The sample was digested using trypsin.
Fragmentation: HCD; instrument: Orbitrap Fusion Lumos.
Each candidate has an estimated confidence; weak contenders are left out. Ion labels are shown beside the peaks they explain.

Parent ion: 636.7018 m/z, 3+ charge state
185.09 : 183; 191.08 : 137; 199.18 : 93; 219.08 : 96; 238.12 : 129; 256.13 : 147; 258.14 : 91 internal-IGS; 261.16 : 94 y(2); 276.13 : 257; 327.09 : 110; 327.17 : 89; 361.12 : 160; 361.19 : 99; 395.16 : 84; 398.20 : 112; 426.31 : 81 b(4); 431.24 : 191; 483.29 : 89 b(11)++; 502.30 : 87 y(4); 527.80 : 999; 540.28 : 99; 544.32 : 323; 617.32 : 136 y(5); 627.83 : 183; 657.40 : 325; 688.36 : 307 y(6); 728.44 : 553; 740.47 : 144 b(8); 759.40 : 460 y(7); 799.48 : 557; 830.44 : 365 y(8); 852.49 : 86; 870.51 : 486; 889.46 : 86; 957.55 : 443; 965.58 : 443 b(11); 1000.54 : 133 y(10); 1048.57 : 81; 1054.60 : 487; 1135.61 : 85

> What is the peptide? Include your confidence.
KIAIIGSGPAGLAAADQLNK
ID confidence: confident
Apparently also in the isolation window: MSPSAAALLNAAR (2+, m/z 636.84): b(2) 219.08, y(4) 431.24, y(5) 544.32, y(6) 657.40, y(7) 728.44, y(8) 799.48, y(9) 870.51, y(10) 957.55, y(11) 1054.60